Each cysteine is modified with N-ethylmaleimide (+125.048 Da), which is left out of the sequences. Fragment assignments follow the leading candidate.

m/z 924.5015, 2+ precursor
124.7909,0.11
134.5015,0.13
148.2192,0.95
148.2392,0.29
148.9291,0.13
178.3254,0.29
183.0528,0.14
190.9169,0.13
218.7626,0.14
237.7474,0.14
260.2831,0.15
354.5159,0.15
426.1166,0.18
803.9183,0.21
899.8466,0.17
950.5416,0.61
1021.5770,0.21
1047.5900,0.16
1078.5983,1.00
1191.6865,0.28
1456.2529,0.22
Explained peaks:
ion	m/z
y8	950.5416
y9 +A	1021.5770
y10 +G	1078.5983
y11 +L	1191.6865
Match: AAVDATQLGAPVHELISR (good)
Chemical formula: C80H134N24O26 | Theoretical neutral mass: 1846.9901 Da | Precursor error: -0.9 ppm | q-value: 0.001 | Observed mass: 1846.988 Da | Stretches of unproven order: A1-Q7, P11-R18

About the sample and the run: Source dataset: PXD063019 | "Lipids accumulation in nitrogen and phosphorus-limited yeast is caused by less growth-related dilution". Organisms in this study: Yarrowia lipolytica and Rhodotorula toruloides. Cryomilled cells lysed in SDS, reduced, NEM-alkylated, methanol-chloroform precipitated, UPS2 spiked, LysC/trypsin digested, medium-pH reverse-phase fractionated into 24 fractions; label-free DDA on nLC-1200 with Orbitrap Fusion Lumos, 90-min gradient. Sample conditions: strain: IFO0880; material: cells; method: label-free data-dependent acquisition, Orbitrap Fusion Lumos. The protease used was trypsin. Fragmentation type: HCD.